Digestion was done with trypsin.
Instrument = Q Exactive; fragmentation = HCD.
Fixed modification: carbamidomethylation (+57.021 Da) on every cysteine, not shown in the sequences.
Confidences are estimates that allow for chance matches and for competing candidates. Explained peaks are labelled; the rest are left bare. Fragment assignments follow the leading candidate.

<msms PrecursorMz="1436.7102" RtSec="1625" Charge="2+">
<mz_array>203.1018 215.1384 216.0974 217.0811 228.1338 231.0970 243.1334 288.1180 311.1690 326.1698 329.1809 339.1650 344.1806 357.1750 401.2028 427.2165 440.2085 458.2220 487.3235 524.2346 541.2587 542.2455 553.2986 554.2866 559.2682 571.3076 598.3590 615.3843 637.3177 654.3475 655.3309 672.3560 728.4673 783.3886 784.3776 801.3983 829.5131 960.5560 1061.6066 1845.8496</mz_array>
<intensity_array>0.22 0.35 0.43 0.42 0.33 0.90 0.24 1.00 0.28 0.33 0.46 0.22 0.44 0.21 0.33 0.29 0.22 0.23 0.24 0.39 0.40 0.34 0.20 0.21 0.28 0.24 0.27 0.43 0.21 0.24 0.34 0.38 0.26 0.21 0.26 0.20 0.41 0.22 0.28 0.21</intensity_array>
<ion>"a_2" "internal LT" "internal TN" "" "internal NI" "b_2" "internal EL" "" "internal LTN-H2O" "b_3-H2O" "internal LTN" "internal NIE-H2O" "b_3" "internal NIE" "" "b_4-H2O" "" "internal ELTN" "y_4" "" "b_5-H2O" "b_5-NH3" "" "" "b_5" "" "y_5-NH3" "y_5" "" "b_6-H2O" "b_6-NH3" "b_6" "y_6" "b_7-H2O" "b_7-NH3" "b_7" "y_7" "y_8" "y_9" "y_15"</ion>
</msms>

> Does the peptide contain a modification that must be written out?
Modifications to report: none.

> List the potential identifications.
TELTNIELLDDFDEYTMTIQQVIK
Reliability: very high, 99%
Alternatives: -

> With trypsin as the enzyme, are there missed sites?
Count: 0.

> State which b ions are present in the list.
b2, b3, b5, b6 and b7.

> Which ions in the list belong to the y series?
y4, y5, y6, y7, y8, y9 and y15.